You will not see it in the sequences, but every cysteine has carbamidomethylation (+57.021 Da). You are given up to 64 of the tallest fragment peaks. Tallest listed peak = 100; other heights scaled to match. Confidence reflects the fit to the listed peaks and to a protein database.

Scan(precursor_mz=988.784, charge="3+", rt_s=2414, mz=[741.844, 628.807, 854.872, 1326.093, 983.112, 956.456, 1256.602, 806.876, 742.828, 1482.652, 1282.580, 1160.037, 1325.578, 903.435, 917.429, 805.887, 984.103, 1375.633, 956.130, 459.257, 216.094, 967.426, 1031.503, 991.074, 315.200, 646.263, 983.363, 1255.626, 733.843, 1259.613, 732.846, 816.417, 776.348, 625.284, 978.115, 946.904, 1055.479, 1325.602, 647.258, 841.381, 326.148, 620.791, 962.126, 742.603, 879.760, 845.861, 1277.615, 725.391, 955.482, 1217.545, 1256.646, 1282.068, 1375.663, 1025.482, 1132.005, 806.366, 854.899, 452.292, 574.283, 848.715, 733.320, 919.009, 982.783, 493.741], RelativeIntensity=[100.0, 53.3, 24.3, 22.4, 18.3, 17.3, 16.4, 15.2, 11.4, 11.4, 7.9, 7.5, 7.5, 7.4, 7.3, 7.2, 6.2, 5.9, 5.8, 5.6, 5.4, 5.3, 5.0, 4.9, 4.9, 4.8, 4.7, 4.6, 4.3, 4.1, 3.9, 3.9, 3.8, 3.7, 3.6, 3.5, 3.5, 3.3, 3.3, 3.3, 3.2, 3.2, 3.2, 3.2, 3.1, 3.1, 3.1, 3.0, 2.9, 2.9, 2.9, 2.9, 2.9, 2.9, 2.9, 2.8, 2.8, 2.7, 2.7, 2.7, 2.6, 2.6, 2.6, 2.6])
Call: SQVSEDGTLRS[Phospho]LEPEPQQSLEDGSPAK
ID confidence: 75%
Other contenders: SQVSEDGT[Phospho]LRSLEPEPQQSLEDGSPAK [20%]
From protein: Protein HID1 (HID1, Q8IV36); Location: 630-656; Taxon: Homo sapiens; Neutral mass: 2963.330 Da
Annotated peaks (top candidate): 216.094 (b2), 315.200 (y3), 459.257 (y5), 574.283 (y6), 628.807 (y12²⁺), 646.263 (b6), 732.846 (y14-H2O²⁺), 733.320 (b13-NH3²⁺), 741.844 (y14²⁺), 805.887 (b15-H3PO4²⁺), 806.366 (y15²⁺), 816.417 (y8), 845.861 (b15-H2O²⁺), 854.872 (b15²⁺), 903.435 (y9), 917.429 (b9), 956.130 (parent-H3PO4³⁺), 956.456 (parent-H3PO4³⁺ M+1), 967.426 (b17²⁺), 982.783 (parent-H2O³⁺), 983.112 (parent-NH3³⁺), 1031.503 (y10), 1160.037 (y21²⁺), 1217.545 (y22²⁺), 1255.626 (b12-H3PO4), 1256.602 (y12), 1282.068 (b23²⁺), 1282.580 (b23²⁺ M+1), 1325.578 (b24²⁺), 1325.602 (y24²⁺), 1482.652 (b13)

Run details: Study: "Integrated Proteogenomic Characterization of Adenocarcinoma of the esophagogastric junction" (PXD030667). Sampled organism(s): Homo sapiens. The proteins underwent trypsin digestion. Measured on autoflex.